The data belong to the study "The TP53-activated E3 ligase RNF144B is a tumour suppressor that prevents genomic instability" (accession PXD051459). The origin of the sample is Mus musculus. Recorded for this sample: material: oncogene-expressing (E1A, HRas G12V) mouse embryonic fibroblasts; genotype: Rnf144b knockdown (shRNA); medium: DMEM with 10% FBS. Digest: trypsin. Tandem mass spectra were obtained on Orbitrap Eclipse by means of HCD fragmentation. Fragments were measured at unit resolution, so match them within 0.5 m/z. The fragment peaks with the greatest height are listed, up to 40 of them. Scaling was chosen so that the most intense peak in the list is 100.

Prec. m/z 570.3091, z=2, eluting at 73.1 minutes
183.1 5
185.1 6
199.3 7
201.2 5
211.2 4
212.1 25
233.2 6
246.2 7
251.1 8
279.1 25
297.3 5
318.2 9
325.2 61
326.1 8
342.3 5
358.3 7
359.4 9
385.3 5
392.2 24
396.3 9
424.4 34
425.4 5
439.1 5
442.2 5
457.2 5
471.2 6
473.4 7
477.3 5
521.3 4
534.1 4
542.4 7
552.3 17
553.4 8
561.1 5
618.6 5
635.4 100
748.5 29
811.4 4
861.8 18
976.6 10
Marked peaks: y5 (635.4) | y5^2+ (318.2) | y6 (748.5) | y8 (976.6) | b2 (279.1) | b3 (392.2) | y3-17 (358.3) | y4-17 (521.3) | a2 (251.1) | a4 (477.3)
Peptide call: YDILPYSIR, firm, 99%
Formula: C54H82N12O15
Calculated monoisotopic mass: 1138.6023 Da
Explained intensity: 42%
Cleavages seen: 4 of 8
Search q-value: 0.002
From protein: Iron-responsive element-binding protein 2 (Ireb2, Q811J3)
Position in protein: 36-44
Order taken from the database: P5-R9